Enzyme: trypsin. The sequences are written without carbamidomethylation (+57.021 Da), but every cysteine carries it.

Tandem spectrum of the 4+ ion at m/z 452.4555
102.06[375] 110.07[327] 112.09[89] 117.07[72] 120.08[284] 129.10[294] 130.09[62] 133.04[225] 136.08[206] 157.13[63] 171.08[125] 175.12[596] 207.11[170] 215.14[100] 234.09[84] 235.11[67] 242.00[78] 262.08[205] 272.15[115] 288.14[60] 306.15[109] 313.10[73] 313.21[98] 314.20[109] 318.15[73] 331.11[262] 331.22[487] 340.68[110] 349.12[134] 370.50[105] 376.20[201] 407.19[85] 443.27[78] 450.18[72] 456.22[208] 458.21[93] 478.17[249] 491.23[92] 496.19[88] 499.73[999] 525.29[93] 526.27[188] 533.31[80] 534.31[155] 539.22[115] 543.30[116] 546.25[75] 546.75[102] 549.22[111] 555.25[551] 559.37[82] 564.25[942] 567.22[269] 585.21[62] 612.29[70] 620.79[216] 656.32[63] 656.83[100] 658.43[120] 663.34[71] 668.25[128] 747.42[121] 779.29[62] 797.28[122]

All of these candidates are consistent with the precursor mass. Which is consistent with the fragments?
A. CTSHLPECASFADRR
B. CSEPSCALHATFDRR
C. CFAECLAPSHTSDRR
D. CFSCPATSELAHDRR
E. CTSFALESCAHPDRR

E, which is CTSFALESCAHPDRR. Per candidate, the matched b and y ions number 5 for A, 2 for B, 2 for C, 2 for D and 15 for E.

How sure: confident, 99%
Peak annotations:
* 499.73 = y8²⁺
* 564.25 = y9²⁺
* 175.12 = y1
* 555.25 = y9-H2O²⁺
* 331.22 = y2
* 102.06 = Imm-E
* 110.07 = Imm-H
* 120.08 = Imm-F
* 567.22 = b5
* 331.11 = b3-H2O
* 478.17 = b4-H2O
* 133.04 = a1
* 620.79 = y10²⁺
* 456.22 = y7²⁺
* 262.08 = b2
* 376.20 = y6²⁺
* 526.27 = y4-NH3
* 207.11 = SF-CO internal
* 349.12 = b3
* 543.30 = y4
* 272.15 = y4²⁺
* 549.22 = b5-H2O
* 340.68 = y5²⁺
* 314.20 = y2-NH3
* 306.15 = SFA internal
* 656.83 = y11²⁺ M+1
* 313.21 = y2-H2O
* 525.29 = y4-H2O
* 112.09 = Imm-R-NH3
* 496.19 = b4
* 407.19 = TSFA internal
* 234.09 = a2
* 663.34 = y5-NH3
* 235.11 = SF internal
* 656.32 = y11²⁺
* 288.14 = SFA-H2O internal